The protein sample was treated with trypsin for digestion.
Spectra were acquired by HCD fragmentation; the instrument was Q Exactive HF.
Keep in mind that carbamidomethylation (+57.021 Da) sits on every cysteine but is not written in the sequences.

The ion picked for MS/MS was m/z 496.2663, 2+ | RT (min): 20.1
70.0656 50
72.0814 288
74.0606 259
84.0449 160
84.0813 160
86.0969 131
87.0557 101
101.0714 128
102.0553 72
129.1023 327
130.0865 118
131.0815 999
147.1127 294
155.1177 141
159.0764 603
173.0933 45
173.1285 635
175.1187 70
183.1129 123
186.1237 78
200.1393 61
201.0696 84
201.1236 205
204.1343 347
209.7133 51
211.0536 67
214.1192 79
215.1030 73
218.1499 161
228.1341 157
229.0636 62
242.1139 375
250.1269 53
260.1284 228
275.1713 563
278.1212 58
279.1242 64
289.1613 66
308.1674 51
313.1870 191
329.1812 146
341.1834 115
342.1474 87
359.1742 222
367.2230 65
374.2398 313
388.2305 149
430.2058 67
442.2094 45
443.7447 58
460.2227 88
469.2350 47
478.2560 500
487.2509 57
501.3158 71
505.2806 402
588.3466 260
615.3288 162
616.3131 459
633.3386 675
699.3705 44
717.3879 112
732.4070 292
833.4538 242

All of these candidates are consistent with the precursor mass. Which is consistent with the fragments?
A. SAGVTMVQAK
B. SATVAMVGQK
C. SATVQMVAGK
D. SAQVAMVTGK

Candidate C: SATVQMVAGK.

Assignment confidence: very strong
Ions assigned: 131.0815 a2, 633.3386 y6, 173.1285 internal-TV-CO, 159.0764 b2, 275.1713 y3, 616.3131 y6-NH3, 505.2806 y5, 242.1139 b3-H2O, 204.1343 y2, 129.1023 y1-H2O, 374.2398 y4, 147.1127 y1, 732.4070 y7, 72.0814 V immonium, 74.0606 T immonium, 833.4538 y8, 359.1742 internal-VQM, 201.1236 internal-TV, 84.0813 K-NH3 immonium, 84.0449 Q-NH3 immonium, 228.1341 internal-VQ, 329.1812 internal-TVQ, 101.0714 Q immonium, 183.1129 internal-TV-H2O, 130.0865 y1-NH3, 341.1834 b4-H2O, 460.2227 internal-TVQM, 186.1237 y2-H2O, 200.1393 internal-VQ-CO, 443.7447 y9-H2O++, 487.2509 b5, 173.0933 internal-AT